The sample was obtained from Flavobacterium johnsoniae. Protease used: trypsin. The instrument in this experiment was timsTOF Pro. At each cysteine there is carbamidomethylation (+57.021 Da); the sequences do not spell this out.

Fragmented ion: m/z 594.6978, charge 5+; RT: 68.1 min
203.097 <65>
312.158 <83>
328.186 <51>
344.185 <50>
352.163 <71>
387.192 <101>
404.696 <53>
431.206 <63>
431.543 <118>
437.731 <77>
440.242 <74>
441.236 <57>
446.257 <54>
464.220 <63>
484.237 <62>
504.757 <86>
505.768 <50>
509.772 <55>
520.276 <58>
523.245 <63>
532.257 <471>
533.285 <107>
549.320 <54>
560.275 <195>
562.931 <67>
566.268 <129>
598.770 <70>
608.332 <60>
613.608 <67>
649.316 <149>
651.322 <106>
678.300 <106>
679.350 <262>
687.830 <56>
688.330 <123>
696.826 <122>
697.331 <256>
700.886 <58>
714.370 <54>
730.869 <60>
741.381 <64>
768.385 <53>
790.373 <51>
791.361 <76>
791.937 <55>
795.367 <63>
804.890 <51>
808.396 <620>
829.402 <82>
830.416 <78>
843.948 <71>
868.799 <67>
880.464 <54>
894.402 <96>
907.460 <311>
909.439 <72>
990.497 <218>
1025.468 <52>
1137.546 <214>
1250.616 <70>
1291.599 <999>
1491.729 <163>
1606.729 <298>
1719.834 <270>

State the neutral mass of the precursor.
Applying (m/z − 1.00728) × 5 yields 2968.453 Da.

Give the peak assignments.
{"y6": 714.370, "y7 +N(+0.98)": 829.402, "y9++ +PH": 532.257, "y11 +PM": 1291.599, "y11+++": 431.206, "y12++ +T": 696.826, "y13 +V": 1491.729, "y14 +D": 1606.729, "y15 +I": 1719.834, "y18+++ +TEI": 688.330, "b6": 566.268, "b7 +I": 679.350, "b8 +E": 808.396, "b8++": 404.696, "b9 +V": 907.460, "b10++ +T": 504.757, "b11 +E": 1137.546, "b12 +I": 1250.616, "b25+++": 909.439, "y12-H2O++": 687.830, "y14-NH3++": 795.367, "b8-H2O": 790.373, "b8-NH3": 791.361, "b10-H2O": 990.497, "b11-H2O++": 560.275, "b14-H2O++": 730.869, "IDV internal": 328.186}

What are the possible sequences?
SIHNGGIEVTEIIDVTPMPHN(+0.98)GCRPPK [high, 98%]

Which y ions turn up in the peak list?
y6, y7, y9, y11, y12, y13, y14, y15 and y18.

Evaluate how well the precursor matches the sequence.
Since the calculated m/z is 594.6980, the error works out to -0.3 ppm.